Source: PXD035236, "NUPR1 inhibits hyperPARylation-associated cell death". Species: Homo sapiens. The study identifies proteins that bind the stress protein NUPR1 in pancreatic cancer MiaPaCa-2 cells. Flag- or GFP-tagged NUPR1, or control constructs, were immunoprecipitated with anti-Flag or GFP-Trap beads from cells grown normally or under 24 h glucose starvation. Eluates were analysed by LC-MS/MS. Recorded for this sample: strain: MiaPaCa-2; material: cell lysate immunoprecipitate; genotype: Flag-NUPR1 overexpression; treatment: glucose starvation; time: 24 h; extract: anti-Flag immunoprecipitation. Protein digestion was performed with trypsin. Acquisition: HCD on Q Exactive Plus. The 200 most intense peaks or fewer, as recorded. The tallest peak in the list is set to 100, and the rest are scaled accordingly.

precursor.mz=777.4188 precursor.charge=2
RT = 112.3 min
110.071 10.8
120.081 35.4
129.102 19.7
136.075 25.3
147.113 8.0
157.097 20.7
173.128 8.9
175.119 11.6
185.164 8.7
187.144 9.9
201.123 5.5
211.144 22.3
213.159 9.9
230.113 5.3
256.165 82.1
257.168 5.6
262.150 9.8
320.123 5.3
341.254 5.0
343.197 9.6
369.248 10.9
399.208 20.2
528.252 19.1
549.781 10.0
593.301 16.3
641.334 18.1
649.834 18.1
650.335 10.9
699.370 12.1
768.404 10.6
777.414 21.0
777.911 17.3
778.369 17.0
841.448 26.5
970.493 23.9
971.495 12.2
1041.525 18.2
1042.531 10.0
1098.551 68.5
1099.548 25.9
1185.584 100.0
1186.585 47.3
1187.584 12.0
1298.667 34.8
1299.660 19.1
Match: GVVLSGAESLLEHSR [very high]
Molecular formula: C66H112N20O23
Error: +1.4 ppm
Explained intensity: 85%
Backbone bonds with an ion: 12 of 14
Source protein: Uncharacterized protein KIAA1671 (KIAA1671, Q9BY89)
Position in protein: 1042-1056
Assigned peaks: 1185.584 y(11), 256.165 b(3), 1098.551 y(10), 1186.585 y(11) iso1, 1298.667 y(12), 841.448 y(7), 1099.548 y(10) iso1, 970.493 y(8), 777.414 p(2+), 157.097 b(2), 399.208 y(3), 129.102 a(2), 1299.660 y(12) iso1, 528.252 y(4), 1041.525 y(9), 641.334 y(5), 649.834 y(12)(2+), 777.911 p(2+) iso1, 593.301 y(11)(2+), 971.495 y(8) iso1, 699.370 y(13)(2+), 1187.584 y(11) iso2, 175.119 y(1), 650.335 y(12)(2+) iso1, 369.248 b(4), 110.071 imm. H, 768.404 p-18(2+), 1042.531 y(9) iso1, 549.781 y(10)(2+), 213.159 internal-VL, 262.150 y(2), 173.128 internal-LS-28, 185.164 internal-VL-28, 257.168 b(3) iso1, 201.123 internal-LS, 341.254 a(4)